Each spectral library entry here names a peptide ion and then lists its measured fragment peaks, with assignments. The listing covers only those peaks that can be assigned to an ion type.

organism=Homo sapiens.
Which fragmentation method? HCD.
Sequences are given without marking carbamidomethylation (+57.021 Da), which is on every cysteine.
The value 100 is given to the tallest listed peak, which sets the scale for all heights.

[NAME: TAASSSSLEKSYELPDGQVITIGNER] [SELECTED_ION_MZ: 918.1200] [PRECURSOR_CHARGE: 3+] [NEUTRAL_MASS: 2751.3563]
m/z        Relative   Annotation
--------------------------------
102.055    15         immonium E
175.119    21         y1
197.128    8          int(IT-H2O)
213.087    17         int(PD)
215.139    9          int(IT)
243.133    9          int(LE)
270.108    12         int(PDG)
287.135    13         y2-NH3
398.167    37         int(PDGQ)
418.204    7          y3
475.226    88         y4
497.234    24         int(PDGQV)
588.310    28         y5
610.318    18         int(PDGQVI)
640.833    7          y12-H2O(2+)
641.327    10         y12-NH3(2+)
649.838    88         y12(2+)
689.357    94         y6
706.380    18         y13(2+)
802.441    74         y7
901.509    44         y8
1029.568   9          y9
1086.588   31         y10
1201.618   14         y11
1290.645   9          y24(2+)
1298.669   100        y12
END
Chance of being right: 0.99